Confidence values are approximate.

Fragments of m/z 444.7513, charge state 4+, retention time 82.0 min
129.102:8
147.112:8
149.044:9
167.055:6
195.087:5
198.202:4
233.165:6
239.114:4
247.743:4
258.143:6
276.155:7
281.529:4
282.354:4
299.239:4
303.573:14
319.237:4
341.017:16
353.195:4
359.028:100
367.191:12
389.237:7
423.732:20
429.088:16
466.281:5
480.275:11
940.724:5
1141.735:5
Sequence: THLPFHLLPPSFLEK
Reliability: 0.99
PTMs: none
Elemental formula: C87H130N20O20
Theoretical neutral mass: 1774.9770 Da
Matched intensity: 28%
Backbone bonds with an ion: 7 of 14
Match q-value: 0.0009
Protein: Sulfotransferase (LOC100300896, A0AAA9RW31)
Protein's organism: Bos taurus
Measured neutral mass: 1774.976 Da
Order taken from the database: T1-H2, L3-H6, P9-F12
Peaks accounted for: 147.112 y1; 276.155 y2; 389.237 y3; 239.114 b2; 367.191 b6++; 423.732 b7++; 480.275 b8++; 129.102 y1-H2O; 258.143 y2-H2O

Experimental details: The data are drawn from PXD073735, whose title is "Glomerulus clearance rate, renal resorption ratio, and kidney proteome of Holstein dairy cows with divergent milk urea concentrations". The sample derives from Bos taurus. Experimental condition: strain: German Holstein; material: kidney cortex and medulla; medium: total mixed ration, 15% crude protein. Cleavage enzyme: trypsin. MS used: Q Exactive HF.